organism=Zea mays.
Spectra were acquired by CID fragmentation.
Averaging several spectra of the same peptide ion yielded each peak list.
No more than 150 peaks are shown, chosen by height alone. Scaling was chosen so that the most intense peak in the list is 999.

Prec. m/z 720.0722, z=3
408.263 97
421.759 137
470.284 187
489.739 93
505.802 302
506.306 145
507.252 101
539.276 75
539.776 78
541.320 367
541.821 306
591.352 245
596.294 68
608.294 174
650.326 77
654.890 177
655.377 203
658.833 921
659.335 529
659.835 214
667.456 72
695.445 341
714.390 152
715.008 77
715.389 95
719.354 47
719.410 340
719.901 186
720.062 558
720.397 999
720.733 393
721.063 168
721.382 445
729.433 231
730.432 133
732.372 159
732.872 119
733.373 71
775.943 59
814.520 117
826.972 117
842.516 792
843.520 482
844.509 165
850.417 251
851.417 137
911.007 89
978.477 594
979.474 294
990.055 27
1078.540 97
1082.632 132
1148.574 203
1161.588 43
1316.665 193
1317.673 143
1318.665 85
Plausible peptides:
- RKPTVIFPAAVQELTWSSK, probability 0.99
Modified residues: none | Calculated monoisotopic mass: 2157.1946 Da | Matched intensity: 82% | Bonds covered: 9 of 18 | Order not shown by the fragments: R1-I6, E13-L14, W16-K19
Ion assignments: 421.759 [b7 2+] | 470.284 [b8 2+] | 489.739 [y8 2+] | 505.802 [b9 2+] | 506.306 [b9 2+ isotope] | 507.252 [y4] | 539.276 [y9 2+] | 539.776 [y9 2+ isotope] | 541.320 [b10 2+] | 541.821 [b10 2+ isotope] | 596.294 [int(PAAVQE)] | 608.294 [y5] | 650.326 [y12-NH3 2+] | 654.890 [b12 2+] | 655.377 [int(PTVIFP)] | 658.833 [y12 2+] | 659.335 [y12 2+ isotope] | 659.835 [y12 2+ 2nd isotope] | 667.456 [a6] | 695.445 [b6] | 714.390 [precursor-NH3 3+] | 720.062 [precursor 3+] | 720.397 [precursor 3+ isotope] | 720.733 [precursor 3+ 2nd isotope] | 721.063 [precursor 3+ 3rd isotope] | 732.372 [y13 2+] | 732.872 [y13 2+ isotope] | 733.373 [y13 2+ 2nd isotope] | 775.943 [b14 2+] | 814.520 [a7] | 842.516 [b7] | 843.520 [b7 isotope] | 844.509 [b7 2nd isotope] | 850.417 [y7] | 851.417 [y7 isotope] | 978.477 [y8] | 979.474 [y8 isotope] | 1148.574 [y10] | 1316.665 [y12] | 1317.673 [y12 isotope] | 1318.665 [y12 2nd isotope]